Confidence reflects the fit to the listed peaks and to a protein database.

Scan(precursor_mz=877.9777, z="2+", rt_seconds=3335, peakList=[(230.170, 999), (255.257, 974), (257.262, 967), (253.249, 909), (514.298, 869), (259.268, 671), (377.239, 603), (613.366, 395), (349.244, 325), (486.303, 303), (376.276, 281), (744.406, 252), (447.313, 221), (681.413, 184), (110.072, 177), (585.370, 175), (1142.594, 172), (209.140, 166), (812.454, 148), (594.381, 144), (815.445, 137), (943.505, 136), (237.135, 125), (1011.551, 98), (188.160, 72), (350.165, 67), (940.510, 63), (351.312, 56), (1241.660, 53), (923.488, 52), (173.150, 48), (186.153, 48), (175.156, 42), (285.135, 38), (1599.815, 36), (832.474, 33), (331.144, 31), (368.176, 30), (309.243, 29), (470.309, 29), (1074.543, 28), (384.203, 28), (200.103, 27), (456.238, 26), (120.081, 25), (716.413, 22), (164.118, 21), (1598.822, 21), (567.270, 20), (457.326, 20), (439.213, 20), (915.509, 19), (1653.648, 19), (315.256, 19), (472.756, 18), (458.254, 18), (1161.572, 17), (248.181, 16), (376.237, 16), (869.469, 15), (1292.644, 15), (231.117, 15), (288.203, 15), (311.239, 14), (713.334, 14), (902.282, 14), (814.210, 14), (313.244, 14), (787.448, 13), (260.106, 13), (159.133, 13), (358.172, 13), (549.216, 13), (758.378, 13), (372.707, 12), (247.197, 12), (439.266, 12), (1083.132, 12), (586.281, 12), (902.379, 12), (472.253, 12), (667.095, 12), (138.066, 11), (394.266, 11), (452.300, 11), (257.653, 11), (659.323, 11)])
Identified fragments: 376.28 -> y1, 447.31 -> y2, 594.38 -> y3, 681.41 -> y4, 812.45 -> y5, 940.51 -> y6, 1011.55 -> y7, 1142.59 -> y8, 1241.66 -> y9, 377.24 -> b1, 514.30 -> b2, 613.37 -> b3, 744.41 -> b4, 815.45 -> b5, 943.51 -> b6, 472.25 -> b6^2, 1074.54 -> b7, 1161.57 -> b8, 923.49 -> y6-NH3, 349.24 -> a1, 486.30 -> a2, 585.37 -> a3, 716.41 -> a4, 787.45 -> a5, 915.51 -> a6, 869.47 -> precursor-NH3^2, 200.10 -> internal AQ, 209.14 -> internal HV-CO, 231.12 -> internal VM, 237.14 -> internal HV, 260.11 -> internal QM, 331.14 -> internal MAQ, 368.18 -> internal HVM, 439.21 -> internal HVMA, 110.07 -> immonium H, 120.08 -> immonium F, 230.17 -> tag ion
Ranking:
* (+229.16)-FHVMAQMSFAK(+229.16) | 99%
PTMs: a TMT 6/10/11-plex tag on the N-terminus and a TMT 6/10/11-plex tag on K11 | Calculated mass: 1753.9413 Da | Cleavages seen: 10 of 10 | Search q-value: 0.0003 | Source protein: Cupin type-1 domain-containing protein (KIW84_024656, A0A9D5BCZ9) | Taxon: Pisum sativum | Precursor neutral mass: 1753.941 Da | Order taken from the database: none

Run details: The sample under study is from Lathyrus oleraceus subsp. oleraceus. Sample conditions: material: seed protein isolate. Protein cleavage by trypsin. The mass spectrometer used for acquisition was Q Exactive.